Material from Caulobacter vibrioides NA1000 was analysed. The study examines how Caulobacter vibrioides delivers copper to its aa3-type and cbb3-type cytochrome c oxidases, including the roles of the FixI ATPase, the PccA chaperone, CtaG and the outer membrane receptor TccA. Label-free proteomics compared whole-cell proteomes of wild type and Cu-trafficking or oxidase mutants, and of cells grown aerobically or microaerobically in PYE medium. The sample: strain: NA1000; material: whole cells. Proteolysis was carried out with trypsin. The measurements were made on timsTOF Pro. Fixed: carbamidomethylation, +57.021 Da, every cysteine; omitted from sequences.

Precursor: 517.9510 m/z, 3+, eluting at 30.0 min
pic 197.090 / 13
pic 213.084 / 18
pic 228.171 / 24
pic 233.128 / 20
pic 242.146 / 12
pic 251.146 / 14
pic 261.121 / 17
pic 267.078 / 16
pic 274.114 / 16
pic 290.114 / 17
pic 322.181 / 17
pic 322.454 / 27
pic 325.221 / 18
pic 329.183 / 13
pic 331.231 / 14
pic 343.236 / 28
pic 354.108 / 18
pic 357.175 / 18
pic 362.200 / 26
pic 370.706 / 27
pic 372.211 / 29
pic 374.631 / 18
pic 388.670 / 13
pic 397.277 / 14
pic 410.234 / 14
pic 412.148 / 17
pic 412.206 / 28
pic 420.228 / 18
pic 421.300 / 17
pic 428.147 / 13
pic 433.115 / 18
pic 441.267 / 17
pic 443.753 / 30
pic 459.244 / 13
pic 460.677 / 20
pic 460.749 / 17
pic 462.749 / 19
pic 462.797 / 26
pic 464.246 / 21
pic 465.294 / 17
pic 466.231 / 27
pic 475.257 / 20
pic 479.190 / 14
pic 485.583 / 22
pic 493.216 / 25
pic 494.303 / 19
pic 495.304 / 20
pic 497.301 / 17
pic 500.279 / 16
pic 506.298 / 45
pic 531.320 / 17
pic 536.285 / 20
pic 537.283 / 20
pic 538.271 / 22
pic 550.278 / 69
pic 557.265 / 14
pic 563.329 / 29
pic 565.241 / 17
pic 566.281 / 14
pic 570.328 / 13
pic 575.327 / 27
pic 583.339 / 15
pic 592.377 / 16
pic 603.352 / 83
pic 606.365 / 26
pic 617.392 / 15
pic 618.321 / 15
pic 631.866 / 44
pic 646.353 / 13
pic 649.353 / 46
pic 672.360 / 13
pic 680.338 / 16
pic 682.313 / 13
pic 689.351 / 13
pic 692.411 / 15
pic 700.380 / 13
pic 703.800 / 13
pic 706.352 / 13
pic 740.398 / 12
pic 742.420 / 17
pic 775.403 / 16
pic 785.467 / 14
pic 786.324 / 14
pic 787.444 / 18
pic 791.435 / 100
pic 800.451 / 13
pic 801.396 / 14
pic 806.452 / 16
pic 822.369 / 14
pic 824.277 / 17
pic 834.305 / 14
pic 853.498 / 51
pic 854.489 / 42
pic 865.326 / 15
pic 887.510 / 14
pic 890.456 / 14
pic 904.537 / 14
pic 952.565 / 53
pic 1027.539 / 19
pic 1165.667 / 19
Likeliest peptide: AAM[+15.9949]PNVVLHPYPVK [99%]
Modifications: oxidation on M3
Formula: C72H114N18O18S
Precursor mass error: +2.1 ppm
Bond coverage: 8 of 13
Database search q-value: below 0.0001
Source protein: YdcF-like family protein (CCNA_02301, A0A0H3C9H1)
Protein positions: 141-154
Precursor neutral mass: 1550.831 Da
Residues whose order the peaks leave open: A1-M3, N5-V6, P12-K14
Labelled peaks: 228.171 (y2-H2O+), 290.114 (b3+), 325.221 (y3-H2O+), 343.236 (y3+), 362.200 (y6-NH3++), 370.706 (y6++), 475.257 (b9++), 506.298 (y4+), 536.285 (b6-CH4SO+), 583.339 (y10++), 603.352 (y5+), 631.866 (y11++), 682.313 (b7-NH3+), 740.398 (y6+), 853.498 (y7+), 952.565 (y8+), 1165.667 (y10+)